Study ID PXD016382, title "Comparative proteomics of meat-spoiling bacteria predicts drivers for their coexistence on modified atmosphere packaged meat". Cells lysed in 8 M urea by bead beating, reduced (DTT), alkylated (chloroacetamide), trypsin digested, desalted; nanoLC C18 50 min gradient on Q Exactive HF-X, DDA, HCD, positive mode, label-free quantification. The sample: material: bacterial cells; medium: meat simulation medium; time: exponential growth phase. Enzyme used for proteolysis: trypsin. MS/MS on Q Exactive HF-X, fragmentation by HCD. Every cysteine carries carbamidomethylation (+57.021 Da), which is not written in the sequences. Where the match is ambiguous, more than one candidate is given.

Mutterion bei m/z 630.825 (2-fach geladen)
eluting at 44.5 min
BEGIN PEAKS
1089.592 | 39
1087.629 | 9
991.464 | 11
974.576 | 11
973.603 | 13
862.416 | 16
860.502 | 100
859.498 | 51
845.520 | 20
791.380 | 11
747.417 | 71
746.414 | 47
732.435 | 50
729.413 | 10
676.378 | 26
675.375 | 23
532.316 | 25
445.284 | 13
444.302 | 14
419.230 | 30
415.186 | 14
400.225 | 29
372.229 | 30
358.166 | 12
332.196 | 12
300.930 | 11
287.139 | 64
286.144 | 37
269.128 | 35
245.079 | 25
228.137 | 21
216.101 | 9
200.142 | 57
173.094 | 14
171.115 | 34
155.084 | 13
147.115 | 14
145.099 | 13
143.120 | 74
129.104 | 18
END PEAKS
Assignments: 147.12: y1, 332.20: y3, 791.38: y8, 862.42: y9, 991.46: y10, 129.10: a2
Ranked matches:
1. GVIEAAEAMGANK: 0.90
Elemental formula: C52H89N15O19S
Theoretical neutral mass: 1259.6180 Da
Explained intensity: 7%
Bond coverage: 5 of 12
Order taken from the database: G1-I3, A6-G10, A11-N12
Probably co-isolated: ATNILATENALK [z=2] - 173.09: b2, 287.14: b3, 400.23: b4, 445.28: y4, 675.38: y6, 746.41: y7, 859.50: y8